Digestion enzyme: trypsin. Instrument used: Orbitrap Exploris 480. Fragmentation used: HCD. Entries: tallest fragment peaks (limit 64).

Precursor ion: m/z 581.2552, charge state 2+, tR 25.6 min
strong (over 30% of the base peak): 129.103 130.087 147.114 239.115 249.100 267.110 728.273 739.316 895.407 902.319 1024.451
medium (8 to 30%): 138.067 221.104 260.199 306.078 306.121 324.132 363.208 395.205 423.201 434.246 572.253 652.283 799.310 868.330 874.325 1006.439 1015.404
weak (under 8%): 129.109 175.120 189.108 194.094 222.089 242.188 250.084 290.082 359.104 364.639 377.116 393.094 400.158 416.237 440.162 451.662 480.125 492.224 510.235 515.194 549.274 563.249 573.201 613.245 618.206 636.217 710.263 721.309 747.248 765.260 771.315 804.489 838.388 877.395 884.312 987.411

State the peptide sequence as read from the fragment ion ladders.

The precursor is at m/z 581.2552, its charge is 2+, and its neutral mass is 1160.496 Da.

y ions in order from the C-terminus, measured from water plus a proton (19.018):
y1 147.114: +128.096 = K
y2 260.199: +113.085 = L/I
y3 363.208: +103.009 = C
y4 434.246: +71.038 = A
y5 549.274: +115.028 = D
y6 652.283: +103.009 = C
y7 739.316: +87.033 = S
y8 838.388: +99.072 = V
y9 895.407: +57.019 = G
y10 1024.451: +129.044 = E
Subtract the last y ion from the whole peptide (MH+): 137.05 = H

Beginning at a proton (1.007), read the b ions from the N-terminus:
b2 267.110: +266.103 = a gap consistent with E + H
b3 324.132: +57.022 = G
b4 423.201: +99.069 = V
b5 510.235: +87.034 = S
b6 613.245: +103.010 = C
b7 728.273: +115.028 = D
b8 799.310: +71.037 = A
b9 902.319: +103.009 = C
b10 1015.404: +113.085 = L/I
Between the last b ion and the whole peptide (MH+ - H2O): 128.09 = K

We match the spectrum to HEGVSCDACLK, calculated mass 1160.495 Da. Caveat: nothing in these steps tells L from I.

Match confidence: very high, 99%
Fragment ions:
| m/z | ion |
|---|---|
| 129.103 | y1-H2O |
| 130.087 | y1-NH3 |
| 147.114 | y1 |
| 239.115 | a2 |
| 242.188 | y2-H2O |
| 249.100 | b2-H2O |
| 260.199 | y2 |
| 267.110 | b2 |
| 290.082 | internal CDA |
| 306.078 | internal SCD |
| 306.121 | b3-H2O |
| 324.132 | b3 |
| 363.208 | y3 |
| 364.639 | b7++ |
| 377.116 | internal SCDA |
| 393.094 | internal CDAC |
| 395.205 | a4 |
| 400.158 | b8++ |
| 416.237 | y4-H2O |
| 423.201 | b4 |
| 434.246 | y4 |
| 451.662 | b9++ |
| 492.224 | b5-H2O |
| 510.235 | b5 |
| 549.274 | y5 |
| 572.253 | prec-H2O++ |
| 613.245 | b6 |
| 652.283 | y6 |
| 710.263 | b7-H2O |
| 721.309 | y7-H2O |
| 728.273 | b7 |
| 739.316 | y7 |
| 771.315 | a8 |
| 799.310 | b8 |
| 838.388 | y8 |
| 874.325 | a9 |
| 877.395 | y9-H2O |
| 884.312 | b9-H2O |
| 895.407 | y9 |
| 902.319 | b9 |
| 987.411 | a10 |
| 1006.439 | y10-H2O |
| 1015.404 | b10 |
| 1024.451 | y10 |